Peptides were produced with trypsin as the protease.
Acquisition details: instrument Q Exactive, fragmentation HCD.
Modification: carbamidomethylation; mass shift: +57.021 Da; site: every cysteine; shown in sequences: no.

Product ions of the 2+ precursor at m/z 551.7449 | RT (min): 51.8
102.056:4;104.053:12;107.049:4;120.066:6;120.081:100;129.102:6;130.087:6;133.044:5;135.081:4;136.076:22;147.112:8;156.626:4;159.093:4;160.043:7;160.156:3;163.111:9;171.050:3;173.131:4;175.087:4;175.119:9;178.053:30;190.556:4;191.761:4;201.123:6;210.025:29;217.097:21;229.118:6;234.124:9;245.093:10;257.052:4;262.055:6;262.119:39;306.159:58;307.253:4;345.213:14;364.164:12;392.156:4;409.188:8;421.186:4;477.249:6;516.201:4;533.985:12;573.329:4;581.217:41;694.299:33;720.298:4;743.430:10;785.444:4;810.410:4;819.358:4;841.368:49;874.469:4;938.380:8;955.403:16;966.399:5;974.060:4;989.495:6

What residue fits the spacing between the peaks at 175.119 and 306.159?
It works out to 131.040, which fits methionine (M) (residue mass 131.040).

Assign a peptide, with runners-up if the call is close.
{"FNFLCDMR": "99%"}

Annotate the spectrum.
104.05 imm(M), 120.08 imm(F), 133.04 imm(C(cam)), 175.12 y1, 234.12 a2, 245.09 b2-NH3, 262.12 b2, 306.16 y2, 392.16 b3-NH3, 409.19 b3, 421.19 y3, 581.22 y4, 694.30 y5, 841.37 y6, 938.38 y7-NH3, 955.40 y7

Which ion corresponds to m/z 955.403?
It is y7 at m/z 955.403: the last 7 residues (NFLCDMR), charge 1+.

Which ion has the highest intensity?
Identity of m/z 120.081: imm(F) - the immonium ion of phenylalanine.